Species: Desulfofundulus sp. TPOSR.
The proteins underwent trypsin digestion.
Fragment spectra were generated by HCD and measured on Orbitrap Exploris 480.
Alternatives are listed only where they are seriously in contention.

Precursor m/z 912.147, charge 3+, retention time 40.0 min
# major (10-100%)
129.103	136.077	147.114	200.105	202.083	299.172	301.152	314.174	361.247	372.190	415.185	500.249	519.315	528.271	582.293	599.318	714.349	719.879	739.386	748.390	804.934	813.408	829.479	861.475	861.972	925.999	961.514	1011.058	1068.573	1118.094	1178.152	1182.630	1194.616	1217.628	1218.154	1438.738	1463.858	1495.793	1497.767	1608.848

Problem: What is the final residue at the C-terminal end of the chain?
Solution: K (lysine).

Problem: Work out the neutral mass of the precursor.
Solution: Subtract 1.00728 from the m/z and multiply the result by 3: 2733.419 Da.

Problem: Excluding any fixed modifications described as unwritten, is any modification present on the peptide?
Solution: No, none to report.

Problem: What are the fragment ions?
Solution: y17^2 (748.39), b3 (301.15), b2 (202.08), y18^2 (804.93), y16^2 (719.88), y17 (1495.79), y9 (829.48), y21^2 (961.51), y23^2 (1068.57), y16 (1438.74), y24^2 (1118.09), b4 (372.19), b6 (599.32), y19^2+i (861.97), int. DVAE (415.19), y14 (1194.62), y20^2 (926.00), y19^2 (861.48), y18 (1608.85), y1-H2O (129.10), b5 (500.25), y26^2 (1217.63), int. VDV (314.17), int. VAQ (299.17), y17-H2O^2 (739.39), y22^2 (1011.06), y1 (147.11), b6-NH3 (582.29), y5 (519.32), b7 (714.35), y3 (361.25), b8 (813.41), int. AQ (200.11)

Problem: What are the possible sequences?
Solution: SNVAQVDVAEILGPFGGGGHPAAASATIK (prob. 99%)

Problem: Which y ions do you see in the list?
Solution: y1, y3, y5, y9, y14, y16, y17, y18, y19, y20, y21, y22, y23, y24 and y26.

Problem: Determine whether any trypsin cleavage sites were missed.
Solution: Missed cleavages: none.